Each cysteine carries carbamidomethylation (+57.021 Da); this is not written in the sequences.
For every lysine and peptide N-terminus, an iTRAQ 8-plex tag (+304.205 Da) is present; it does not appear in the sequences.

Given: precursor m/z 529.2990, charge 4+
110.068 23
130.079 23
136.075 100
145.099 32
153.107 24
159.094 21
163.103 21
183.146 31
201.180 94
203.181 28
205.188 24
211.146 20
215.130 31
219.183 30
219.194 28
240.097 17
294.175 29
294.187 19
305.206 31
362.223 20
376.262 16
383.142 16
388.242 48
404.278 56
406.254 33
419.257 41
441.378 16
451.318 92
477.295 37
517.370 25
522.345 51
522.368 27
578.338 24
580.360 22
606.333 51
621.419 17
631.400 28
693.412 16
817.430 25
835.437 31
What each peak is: 451.318 is y1, 522.345 is y2, 621.419 is y3, 406.254 is b1, 477.295 is b2, 606.333 is b3, 835.437 is b5, 631.400 is y9-H2O++, 817.430 is b5-H2O, 578.338 is a3, 136.075 is imm Y
Likeliest peptide: TAEQTPLTALYVAK
How sure: 99%
Modifications: only the fixed ones | Calculated mass: 2113.2244 Da | Share of listed intensity explained: 37% | Bonds covered: 7 of 13 | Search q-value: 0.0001 | From protein: aldehyde dehydrogenase (NAD(+)) (Ahy_B01g054897, A0A445AUI1) | Residues: 232-245

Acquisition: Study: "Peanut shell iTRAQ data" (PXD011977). Organism of origin: Arachis hypogaea. Proteins were subjected to digestion with trypsin. MS instrument: TripleTOF 5600.